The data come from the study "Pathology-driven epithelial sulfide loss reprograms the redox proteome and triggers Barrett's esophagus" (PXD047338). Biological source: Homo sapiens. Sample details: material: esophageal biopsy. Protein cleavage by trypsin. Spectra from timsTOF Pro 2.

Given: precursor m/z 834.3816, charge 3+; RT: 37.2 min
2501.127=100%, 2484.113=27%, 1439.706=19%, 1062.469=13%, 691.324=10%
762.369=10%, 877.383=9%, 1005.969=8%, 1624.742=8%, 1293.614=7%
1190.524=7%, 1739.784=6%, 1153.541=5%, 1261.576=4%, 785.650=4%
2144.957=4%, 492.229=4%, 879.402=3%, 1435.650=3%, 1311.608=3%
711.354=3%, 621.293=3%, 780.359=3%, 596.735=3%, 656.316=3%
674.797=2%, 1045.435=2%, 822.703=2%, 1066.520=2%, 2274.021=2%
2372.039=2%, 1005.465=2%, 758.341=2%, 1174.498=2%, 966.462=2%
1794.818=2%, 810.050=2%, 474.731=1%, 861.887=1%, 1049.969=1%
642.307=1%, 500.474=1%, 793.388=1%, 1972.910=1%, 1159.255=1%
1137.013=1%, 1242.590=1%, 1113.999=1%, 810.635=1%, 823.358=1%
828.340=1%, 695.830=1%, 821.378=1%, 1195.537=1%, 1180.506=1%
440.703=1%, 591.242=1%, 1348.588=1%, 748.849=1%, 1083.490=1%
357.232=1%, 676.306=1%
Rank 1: LDQGN(deam)LHTSVSSAQGQDAAQSEEK
P(correct): 80%
Runners-up: LDQ(deam)GNLHTSVSSAQGQDAAQSEEK (prob. 15%)
Fragment matches for the leading candidate: 440.70 = b8 2+, 492.23 = y4, 642.31 = b6, 656.32 = b13 2+, 674.80 = y13 2+, 691.32 = y6, 748.85 = b15 2+, 758.34 = y22 3+, 762.37 = y7, 861.89 = y17 2+, 877.38 = y8, 1005.47 = y9, 1045.44 = y10-NH3, 1062.47 = y10, 1066.52 = b10, 1137.01 = y22 2+, 1153.54 = b11, 1190.52 = y11, 1261.58 = y12, 1293.61 = b13-H2O, 1311.61 = b13, 1348.59 = y13, 1435.65 = y14, 1624.74 = b16, 1739.78 = b17, 1972.91 = y19, 2144.96 = y21, 2501.13 = parent